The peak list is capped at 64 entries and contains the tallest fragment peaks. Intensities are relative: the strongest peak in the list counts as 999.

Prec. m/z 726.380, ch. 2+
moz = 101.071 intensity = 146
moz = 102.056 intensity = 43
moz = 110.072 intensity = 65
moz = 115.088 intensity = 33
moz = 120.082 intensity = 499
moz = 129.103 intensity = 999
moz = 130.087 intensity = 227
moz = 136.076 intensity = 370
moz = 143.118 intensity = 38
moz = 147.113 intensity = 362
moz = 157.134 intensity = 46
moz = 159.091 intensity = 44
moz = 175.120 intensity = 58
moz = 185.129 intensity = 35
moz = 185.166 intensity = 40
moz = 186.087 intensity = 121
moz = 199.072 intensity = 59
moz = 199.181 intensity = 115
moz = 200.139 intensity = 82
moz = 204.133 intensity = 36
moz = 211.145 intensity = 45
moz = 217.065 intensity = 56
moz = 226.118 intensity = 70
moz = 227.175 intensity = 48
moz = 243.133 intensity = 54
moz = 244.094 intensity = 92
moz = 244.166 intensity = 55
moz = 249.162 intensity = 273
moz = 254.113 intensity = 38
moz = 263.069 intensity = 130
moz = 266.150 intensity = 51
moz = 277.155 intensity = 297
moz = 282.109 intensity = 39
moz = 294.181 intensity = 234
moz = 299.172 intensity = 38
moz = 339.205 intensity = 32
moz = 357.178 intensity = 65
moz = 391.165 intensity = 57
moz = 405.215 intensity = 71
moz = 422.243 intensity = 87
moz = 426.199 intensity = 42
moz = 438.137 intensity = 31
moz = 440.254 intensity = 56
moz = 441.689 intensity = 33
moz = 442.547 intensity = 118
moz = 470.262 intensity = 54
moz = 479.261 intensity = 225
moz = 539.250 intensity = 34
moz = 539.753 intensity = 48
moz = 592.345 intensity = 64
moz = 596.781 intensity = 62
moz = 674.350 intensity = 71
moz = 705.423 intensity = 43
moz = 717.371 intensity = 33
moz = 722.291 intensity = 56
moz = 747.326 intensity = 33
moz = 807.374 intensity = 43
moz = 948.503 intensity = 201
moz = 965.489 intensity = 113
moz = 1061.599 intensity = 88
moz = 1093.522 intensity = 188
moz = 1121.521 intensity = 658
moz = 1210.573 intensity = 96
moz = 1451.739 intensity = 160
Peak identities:
* 147.113 = y1
* 294.181 = y2
* 422.243 = y3
* 479.261 = y4
* 592.345 = y5
* 705.423 = y6
* 1061.599 = y9
* 263.069 = b2
* 391.165 = b3
* 129.103 = y1-H2O
* 130.087 = y1-NH3
* 277.155 = y2-NH3
* 405.215 = y3-NH3
* 199.072 = b2-CH4SO
* 717.371 = precursor-H2O^2
* 299.172 = int(LGQ)
* 357.178 = int(INE)
* 470.262 = int(INEL)
* 101.071 = imm(Q)
* 102.056 = imm(E)
* 120.082 = imm(F)
Possible peptides:
1. M(ox)DKINELLGQFK (probable, 90%)
Molecular formula: C64H106N16O20S | Calculated monoisotopic mass: 1450.7490 Da | Share of listed intensity explained: 49% | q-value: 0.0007 | From protein: (R)-2-hydroxyglutaryl-CoA dehydratase subunit beta (hgdB, A0A0B7GRP3) | Protein positions: 1-12

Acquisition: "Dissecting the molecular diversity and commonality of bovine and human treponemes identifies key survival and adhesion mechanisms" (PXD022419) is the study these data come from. Conditions of this sample: material: cell pellet. The peptides result from digestion with trypsin. Instrument used: Q Exactive.